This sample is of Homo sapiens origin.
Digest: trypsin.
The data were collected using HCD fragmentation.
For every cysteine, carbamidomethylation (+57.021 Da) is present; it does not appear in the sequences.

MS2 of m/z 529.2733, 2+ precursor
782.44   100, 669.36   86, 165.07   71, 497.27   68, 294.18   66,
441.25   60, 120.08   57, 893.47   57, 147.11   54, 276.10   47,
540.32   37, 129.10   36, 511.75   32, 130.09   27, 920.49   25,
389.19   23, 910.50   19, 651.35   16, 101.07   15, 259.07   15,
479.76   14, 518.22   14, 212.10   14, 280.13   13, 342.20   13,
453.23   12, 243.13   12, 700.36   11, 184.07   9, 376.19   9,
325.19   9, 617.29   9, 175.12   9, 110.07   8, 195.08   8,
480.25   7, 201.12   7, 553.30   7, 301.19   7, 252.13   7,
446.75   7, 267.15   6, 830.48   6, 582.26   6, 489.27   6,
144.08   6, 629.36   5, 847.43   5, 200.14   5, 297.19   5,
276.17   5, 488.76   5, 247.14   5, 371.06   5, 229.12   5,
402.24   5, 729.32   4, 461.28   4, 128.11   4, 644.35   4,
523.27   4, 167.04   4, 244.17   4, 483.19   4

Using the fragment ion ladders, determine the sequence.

The neutral mass of the precursor (m/z 529.2733, 2+) is 1056.532 Da.

y-ion series, C-terminus onward, starting at 19.018 (water plus a proton):
y1 147.11: +128.09 = K
y2 294.18: +147.07 = F
y3 441.25: +147.07 = F
y4 540.32: +99.07 = V
y5 669.36: +129.04 = E
y6 782.44: +113.08 = L/I
y7 910.50: +128.06 = Q
Gap between the last y ion and the whole peptide (MH+): 147.04 = M(+15.99)

Starting from a proton (1.007), the b series reads from the N-terminus:
b2 276.10: +275.09 = a gap that may be M(+15.99) + Q (this step gives no order)
b3 389.19: +113.09 = L/I
b4 518.22: +129.03 = E
b5 617.29: +99.07 = V
Between the last b ion and the whole peptide (MH+ - H2O): 422.24 = unidentified residues

The peptide matched here is M[+15.9949]QIEVFFK; its mass is calculated as 1056.531 Da. The mass differences alone cannot distinguish L from I.

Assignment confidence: confident
Assigned peaks: 782.44 y6; 669.36 y5; 497.27 parent-CH4SO^2; 294.18 y2; 441.25 y3; 120.08 immonium F; 893.47 y7-NH3; 147.11 y1; 276.10 b2; 540.32 y4; 129.10 y1-H2O; 130.09 y1-NH3; 389.19 b3; 910.50 y7; 651.35 y5-H2O; 101.07 immonium Q; 259.07 b2-NH3; 518.22 b4; 212.10 b2-CH4SO; 342.20 IEV internal; 243.13 IE internal; 700.36 b6-CH4SO; 376.19 EVF internal; 325.19 b3-CH4SO; 617.29 b5; 201.12 EV-CO internal; 446.75 y7-H2O^2; 489.27 IEVF internal; 847.43 b7-CH4SO; 276.17 y2-H2O; 247.14 VF internal; 229.12 EV internal